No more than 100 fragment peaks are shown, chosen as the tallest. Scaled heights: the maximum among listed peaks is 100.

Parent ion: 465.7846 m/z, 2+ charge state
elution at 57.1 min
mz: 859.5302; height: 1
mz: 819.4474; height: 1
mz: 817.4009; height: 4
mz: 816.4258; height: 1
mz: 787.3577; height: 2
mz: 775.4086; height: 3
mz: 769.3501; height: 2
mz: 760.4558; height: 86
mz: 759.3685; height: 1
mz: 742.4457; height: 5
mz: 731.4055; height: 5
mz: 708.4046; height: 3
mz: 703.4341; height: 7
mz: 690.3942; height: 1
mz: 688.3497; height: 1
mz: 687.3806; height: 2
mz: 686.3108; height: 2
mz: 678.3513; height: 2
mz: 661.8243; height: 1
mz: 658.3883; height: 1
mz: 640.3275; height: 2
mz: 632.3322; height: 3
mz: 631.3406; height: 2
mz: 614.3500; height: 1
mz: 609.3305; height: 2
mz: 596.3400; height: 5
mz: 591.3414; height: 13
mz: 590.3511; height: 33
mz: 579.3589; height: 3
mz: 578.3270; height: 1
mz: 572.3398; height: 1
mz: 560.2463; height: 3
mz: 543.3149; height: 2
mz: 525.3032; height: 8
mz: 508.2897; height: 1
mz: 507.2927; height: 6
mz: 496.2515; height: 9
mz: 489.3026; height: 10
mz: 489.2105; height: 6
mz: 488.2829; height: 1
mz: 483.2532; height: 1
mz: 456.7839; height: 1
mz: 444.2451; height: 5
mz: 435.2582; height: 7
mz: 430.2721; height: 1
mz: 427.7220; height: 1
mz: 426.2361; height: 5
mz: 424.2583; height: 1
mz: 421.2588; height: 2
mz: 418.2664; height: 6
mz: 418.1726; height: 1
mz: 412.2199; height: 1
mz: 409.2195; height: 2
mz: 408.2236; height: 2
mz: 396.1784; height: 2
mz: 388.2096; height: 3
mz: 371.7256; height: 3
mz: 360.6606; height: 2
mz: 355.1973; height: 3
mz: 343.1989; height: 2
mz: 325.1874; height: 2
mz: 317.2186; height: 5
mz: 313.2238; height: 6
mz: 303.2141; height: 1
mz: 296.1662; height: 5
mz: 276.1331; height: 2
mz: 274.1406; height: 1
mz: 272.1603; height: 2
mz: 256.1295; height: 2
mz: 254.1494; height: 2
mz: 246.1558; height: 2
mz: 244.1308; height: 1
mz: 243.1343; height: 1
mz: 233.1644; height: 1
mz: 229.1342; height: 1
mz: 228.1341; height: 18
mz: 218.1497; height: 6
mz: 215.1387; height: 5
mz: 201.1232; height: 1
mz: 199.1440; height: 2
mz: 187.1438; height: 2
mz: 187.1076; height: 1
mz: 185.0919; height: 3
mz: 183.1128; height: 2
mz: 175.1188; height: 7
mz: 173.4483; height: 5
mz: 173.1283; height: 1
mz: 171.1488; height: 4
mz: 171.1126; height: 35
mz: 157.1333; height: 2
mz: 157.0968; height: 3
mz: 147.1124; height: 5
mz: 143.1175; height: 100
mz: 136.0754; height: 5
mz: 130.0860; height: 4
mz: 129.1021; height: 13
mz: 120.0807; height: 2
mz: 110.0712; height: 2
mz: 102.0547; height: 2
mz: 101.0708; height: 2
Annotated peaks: 129.1021 -> y1-18 | 130.0860 -> y1-17 | 143.1175 -> a2 | 147.1124 -> y1 | 157.0968 -> internal-VG | 171.1126 -> b2 | 187.1438 -> internal-LT-28 | 201.1232 -> y2-17 | 215.1387 -> internal-LT | 218.1497 -> y2 | 228.1341 -> b3 | 254.1494 -> internal-GLT-18 | 256.1295 -> internal-TAT-18 | 272.1603 -> internal-GLT | 274.1406 -> internal-TAT | 317.2186 -> y3 | 343.1989 -> internal-GLTA | 371.7256 -> y8-18^2+ | 418.2664 -> y4 | 421.2588 -> y9-18^2+ | 424.2583 -> b5-18 | 456.7839 -> precursor-18^2+ | 489.3026 -> y5 | 572.3398 -> y6-18 | 590.3511 -> y6 | 596.3400 -> b7-18 | 614.3500 -> b7 | 703.4341 -> y7 | 742.4457 -> y8-18 | 760.4558 -> y8 | 859.5302 -> y9
Ranking: {"AVGLTATVAK": 0.99}
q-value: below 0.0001 | Taxon: [Clostridium] asparagiforme | Precursor neutral mass: 929.555 Da | Residues whose order the peaks leave open: none

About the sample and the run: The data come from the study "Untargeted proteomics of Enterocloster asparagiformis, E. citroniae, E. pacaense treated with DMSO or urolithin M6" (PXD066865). Proteins were cut into peptides with trypsin. Spectra were acquired on Orbitrap Fusion.